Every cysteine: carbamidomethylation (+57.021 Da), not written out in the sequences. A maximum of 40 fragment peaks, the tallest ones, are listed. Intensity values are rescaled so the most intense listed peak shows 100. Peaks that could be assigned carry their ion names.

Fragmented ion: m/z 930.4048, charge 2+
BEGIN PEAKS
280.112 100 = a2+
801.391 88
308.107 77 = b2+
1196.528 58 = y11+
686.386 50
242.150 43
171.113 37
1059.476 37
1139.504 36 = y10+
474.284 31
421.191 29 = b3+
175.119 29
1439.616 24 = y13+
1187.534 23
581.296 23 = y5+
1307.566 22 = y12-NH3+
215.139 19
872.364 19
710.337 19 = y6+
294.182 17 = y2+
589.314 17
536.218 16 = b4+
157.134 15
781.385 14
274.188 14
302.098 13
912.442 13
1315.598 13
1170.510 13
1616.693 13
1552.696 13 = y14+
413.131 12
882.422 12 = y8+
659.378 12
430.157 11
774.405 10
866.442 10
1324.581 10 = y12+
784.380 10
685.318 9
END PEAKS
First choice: CFLDQGPCTAEGTEFK
Assignment confidence: confident
Alternative assignments: none
PTMs: only the fixed ones; Calculated monoisotopic mass: 1858.7866 Da; Error: +4.5 ppm; Share of listed intensity explained: 44%; Bonds covered: 9 of 15; Protein: Chemosensory protein 8 (692620, Q3LB97); Protein's organism: Bombyx mori; Stretches of unproven order: C1-F2, P7-C8, T9-A10, G12-E14, F15-K16

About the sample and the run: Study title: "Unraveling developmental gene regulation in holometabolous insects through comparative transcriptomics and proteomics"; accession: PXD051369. The origin of the sample is Bombyx mori. The sample: material: whole animal; time: egg, freshly laid (white); stage: egg. The protease used was trypsin. Mass spectrometer Orbitrap Exploris 480, fragmentation HCD.